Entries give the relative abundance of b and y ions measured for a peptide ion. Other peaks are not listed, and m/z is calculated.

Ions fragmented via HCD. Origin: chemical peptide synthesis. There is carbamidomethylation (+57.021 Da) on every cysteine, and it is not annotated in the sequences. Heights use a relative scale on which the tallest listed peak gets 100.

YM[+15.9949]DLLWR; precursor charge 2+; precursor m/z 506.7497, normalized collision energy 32
175.12		36 y1
311.11		10 b2
351.70		1 y5++
361.20		20 y2
425.22		4 y6++
426.13		19 b3
474.28		29 y3
539.22		3 b4
587.37		32 y4
652.30		1 b5
702.39		100 y5
849.43		24 y6

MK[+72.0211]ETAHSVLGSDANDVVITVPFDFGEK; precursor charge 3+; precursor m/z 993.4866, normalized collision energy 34
147.11		8 y1
276.16		3 y2
332.16		15 b2
333.18		8 y3
480.25		25 y4
535.27		3 b9++
595.27		8 y5
607.30		3 b11++
664.81		12 b12++
700.33		4 b13++
742.34		5 y6
770.35		10 b6
814.86		18 b15++
839.39		100 y7
857.38		9 b7
938.46		23 y8
956.45		20 b8
1039.51		27 y9
1069.53		32 b9
1070.53		14 b20++
1126.56		8 b10
1152.59		28 y10
1213.59		4 b11
1251.66		22 y11
1328.62		7 b12
1399.65		7 b13
1628.72		5 b15
1727.79		3 b16

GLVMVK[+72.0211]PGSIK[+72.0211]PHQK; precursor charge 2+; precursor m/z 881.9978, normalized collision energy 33
147.11		3 y1
171.11		7 b2
270.18		45 b3
275.17		7 y2
401.22		20 b4
412.23		9 y3
455.26		2 y7++
500.29		9 b5
509.28		56 y4
532.30		6 y9++
632.36		6 y10++
700.41		4 b6
709.40		9 y5
822.48		3 y6
909.52		3 y7
966.54		8 y8
1063.59		100 y9
1263.71		20 y10
1362.77		6 y11
1493.81		4 y12

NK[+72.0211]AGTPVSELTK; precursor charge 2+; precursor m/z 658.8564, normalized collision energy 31
147.11		20 y1
248.16		12 y2
315.17		100 b2
361.24		10 y3
386.20		33 b3
443.22		4 b4
490.29		3 y4
544.27		13 b5
577.32		27 y5
601.83		1 y11++
676.39		3 y6
740.39		1 b7
773.44		41 y7
874.49		9 y8
931.51		39 y9
956.47		2 b9
1002.55		65 y10
1069.55		1 b10

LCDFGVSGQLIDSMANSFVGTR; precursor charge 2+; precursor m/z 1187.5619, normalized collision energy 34
175.12		23 y1
274.12		26 b2
276.17		6 y2
333.19		46 y3
389.15		62 b3
432.26		21 y4
536.22		4 b4
579.32		15 y5
593.24		12 b5
666.36		20 y6
692.31		11 b6
779.34		3 b7
780.40		21 y7
836.36		2 b8
851.44		35 y8
964.42		6 b9
982.48		17 y9
1069.51		100 y10
1077.50		4 b10
1184.54		89 y11
1190.59		2 b11
1297.62		61 y12
1410.70		46 y13
1538.76		11 y14
1595.78		39 y15
1682.82		69 y16
1781.89		7 y17
1838.91		12 y18
1985.97		2 y19

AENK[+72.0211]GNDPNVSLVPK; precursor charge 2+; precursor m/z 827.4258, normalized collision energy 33
147.11		16 y1
201.09		13 b2
244.17		100 y2
315.13		10 b3
343.23		15 y3
456.32		3 y4
515.25		17 b4
543.35		17 y5
556.25		1 b10++
570.31		1 y11++
572.27		3 b5
642.42		3 y6
670.36		3 y12++
686.31		2 b6
756.46		2 y7
801.34		7 b7
853.51		42 y8
968.54		7 y9
1012.43		3 b9
1082.58		7 y10
1111.50		4 b10
1139.61		36 y11
1311.62		2 b12
1339.72		4 y12
1453.76		2 y13

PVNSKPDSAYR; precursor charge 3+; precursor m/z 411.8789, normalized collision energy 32
175.12		31 y1
197.13		12 b2
263.65		1 b5++
311.17		11 b3
338.18		4 y2
354.67		19 y6++
369.69		2 b7++
398.20		9 b4
409.22		6 y3
418.72		7 y7++
462.23		7 y8++
496.25		32 y4
519.25		38 y9++
526.30		5 b5
568.79		27 y10++
611.28		15 y5
623.35		3 b6
708.33		100 y6
836.43		2 y7
896.45		1 b9
923.46		6 y8
1037.50		1 y9

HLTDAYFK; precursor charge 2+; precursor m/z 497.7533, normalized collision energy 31
147.11		100 y1
251.15		77 b2
294.18		100 y2
372.68		2 y6++
429.22		1 y7++
457.24		7 y3
467.22		13 b4
528.28		26 y4
538.26		28 b5
643.31		7 y5
701.33		32 b6
744.36		49 y6
848.39		10 b7
857.44		30 y7

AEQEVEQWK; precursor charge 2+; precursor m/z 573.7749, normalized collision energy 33
147.11		37 y1
201.09		69 b2
329.15		19 b3
333.19		68 y2
345.18		8 y5++
458.19		13 b4
461.25		25 y3
473.74		3 y7++
557.26		4 b5
590.29		70 y4
686.30		3 b6
689.36		80 y5
818.40		100 y6
946.46		50 y7
1075.51		2 y8

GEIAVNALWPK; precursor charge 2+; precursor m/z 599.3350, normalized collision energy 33
147.11		22 y1
187.07		59 b2
244.17		100 y2
300.16		58 b3
371.19		21 b4
430.24		62 y3
543.33		10 y4
614.37		16 y5
655.34		21 b7
728.41		44 y6
768.43		3 b8
827.48		48 y7
898.51		77 y8
954.50		3 b9
1011.60		12 y9

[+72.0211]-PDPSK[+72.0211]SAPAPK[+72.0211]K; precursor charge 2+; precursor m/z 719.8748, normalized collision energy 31
147.11		23 y1
170.08		32 b1
285.11		7 b2
347.23		7 y2
382.16		12 b3
414.19		1 b7++
444.28		100 y3
469.19		6 b4
485.78		3 y8++
515.32		2 y4
529.30		2 y9++
577.82		64 y10++
612.37		57 y5
669.31		4 b5
683.41		15 y6
756.34		2 b6
770.44		39 y7
970.56		14 y8
1057.59		7 y9
1154.64		14 y10
1269.67		6 y11